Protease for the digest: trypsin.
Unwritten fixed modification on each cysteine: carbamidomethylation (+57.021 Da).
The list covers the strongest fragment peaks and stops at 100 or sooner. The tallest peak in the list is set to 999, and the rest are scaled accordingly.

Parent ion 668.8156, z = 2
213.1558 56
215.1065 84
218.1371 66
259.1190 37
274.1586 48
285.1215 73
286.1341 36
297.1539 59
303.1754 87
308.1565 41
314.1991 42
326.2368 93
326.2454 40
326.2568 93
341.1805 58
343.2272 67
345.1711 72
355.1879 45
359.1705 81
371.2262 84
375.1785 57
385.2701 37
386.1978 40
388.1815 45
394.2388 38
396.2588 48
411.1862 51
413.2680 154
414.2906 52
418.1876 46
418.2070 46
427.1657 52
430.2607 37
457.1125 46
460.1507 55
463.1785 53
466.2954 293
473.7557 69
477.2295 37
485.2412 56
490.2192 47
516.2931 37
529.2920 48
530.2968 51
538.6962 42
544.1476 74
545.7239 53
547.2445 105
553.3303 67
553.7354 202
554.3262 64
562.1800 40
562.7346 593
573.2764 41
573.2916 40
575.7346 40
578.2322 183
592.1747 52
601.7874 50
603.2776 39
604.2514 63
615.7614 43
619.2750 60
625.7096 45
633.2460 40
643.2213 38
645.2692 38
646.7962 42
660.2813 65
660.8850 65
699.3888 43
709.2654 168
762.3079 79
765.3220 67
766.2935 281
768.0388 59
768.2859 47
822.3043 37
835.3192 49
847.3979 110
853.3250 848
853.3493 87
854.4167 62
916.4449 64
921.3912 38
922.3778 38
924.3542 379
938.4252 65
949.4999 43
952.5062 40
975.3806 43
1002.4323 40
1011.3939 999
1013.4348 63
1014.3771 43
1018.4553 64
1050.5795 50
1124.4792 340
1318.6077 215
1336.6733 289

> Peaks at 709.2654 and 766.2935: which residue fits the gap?
With a residue mass of 57.0215, glycine (G) matches the gap of 57.0281.

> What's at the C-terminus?
R, that is, arginine.

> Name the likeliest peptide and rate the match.
VIISASGMCDAGR (confident, 99%)

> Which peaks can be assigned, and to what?
303.1754 -> y3 +AGR | 418.2070 -> y4 +D | 578.2322 -> y5 +C | 709.2654 -> y6 +M | 766.2935 -> y7 +G | 853.3250 -> y8 +S | 427.1657 -> y8 2+ | 924.3542 -> y9 +A | 1011.3939 -> y10 +S | 1124.4792 -> y11 +I | 562.7346 -> y11 2+ | 619.2750 -> y12 2+ +I | 213.1558 -> b2 +VI | 326.2454 -> b3 +I | 413.2680 -> b4 +S | 835.3192 -> y8-H2O | 553.7354 -> y11-H2O 2+ | 466.2954 -> b5-H2O | 553.3303 -> b6-H2O

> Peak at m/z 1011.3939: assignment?
The peak at m/z 1011.3939 is the ion y10, which here means the last 10 residues (SASGMCDAGR), charge 1+.

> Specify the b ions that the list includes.
b2, b3 and b4.

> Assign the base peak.
m/z 1011.3939 is identified as y10, representing the last 10 residues (SASGMCDAGR), charge 1+.

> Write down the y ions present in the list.
y3, y4, y5, y6, y7, y8, y9, y10, y11 and y12.